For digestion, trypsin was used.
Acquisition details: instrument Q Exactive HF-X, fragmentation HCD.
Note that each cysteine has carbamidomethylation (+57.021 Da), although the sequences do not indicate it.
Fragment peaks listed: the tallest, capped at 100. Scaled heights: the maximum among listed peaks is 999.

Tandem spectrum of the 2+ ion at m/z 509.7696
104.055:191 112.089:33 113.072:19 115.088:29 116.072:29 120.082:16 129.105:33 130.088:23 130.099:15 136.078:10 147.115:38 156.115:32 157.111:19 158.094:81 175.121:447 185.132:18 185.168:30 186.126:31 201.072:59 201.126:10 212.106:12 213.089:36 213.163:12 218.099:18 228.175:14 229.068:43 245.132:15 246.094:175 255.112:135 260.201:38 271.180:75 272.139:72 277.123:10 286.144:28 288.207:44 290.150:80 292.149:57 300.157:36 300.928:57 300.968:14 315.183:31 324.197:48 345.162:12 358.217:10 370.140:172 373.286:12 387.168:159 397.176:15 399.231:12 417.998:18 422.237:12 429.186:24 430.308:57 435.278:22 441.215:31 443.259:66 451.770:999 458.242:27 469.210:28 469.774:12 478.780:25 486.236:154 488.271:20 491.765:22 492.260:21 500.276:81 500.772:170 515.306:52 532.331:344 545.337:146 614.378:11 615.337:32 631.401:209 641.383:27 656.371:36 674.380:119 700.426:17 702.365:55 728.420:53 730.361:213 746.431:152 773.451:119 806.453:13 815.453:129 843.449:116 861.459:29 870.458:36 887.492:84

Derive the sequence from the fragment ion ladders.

The neutral mass calculated from the precursor m/z 509.7696 and charge 2+ is 1017.525 Da.

y series, read from the C-terminus, starting from water plus a proton (19.018):
y1 147.115: +128.097 = K
y2 260.201: +113.086 = L/I
y3 373.286: +113.085 = L/I
y4 430.308: +57.022 = G
y5 545.337: +115.029 = a mass that would fit D
y6 674.380: +129.043 = E
y7 773.451: +99.071 = V
y8 887.492: +114.041 = N
Gap between the last y ion and the whole peptide (MH+): 131.04 = M

b series read N-terminus first; origin at a proton (1.007):
b2 246.094: +245.087 = a gap (could be M + N, in either order)
b3 345.162: +99.068 = V

What the steps support is MNVE[115.029 Da]GLLK; they leave the rest open. Any L could be I.

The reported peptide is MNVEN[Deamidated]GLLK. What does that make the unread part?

115.029 Da is N[Deamidated], whose residues add up to 115.027.
The whole peptide comes to 1017.516 Da, against 1017.525 measured.

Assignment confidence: 99%
Ion assignments: 104.055 = imm M, 129.105 = y1-H2O, 130.088 = y1-NH3, 147.115 = y1, 218.099 = a2, 229.068 = b2-NH3, 246.094 = b2, 260.201 = y2, 345.162 = b3, 373.286 = y3, 430.308 = y4, 500.772 = prec-H2O++, 545.337 = y5, 656.371 = y6-H2O, 674.380 = y6, 773.451 = y7, 887.492 = y8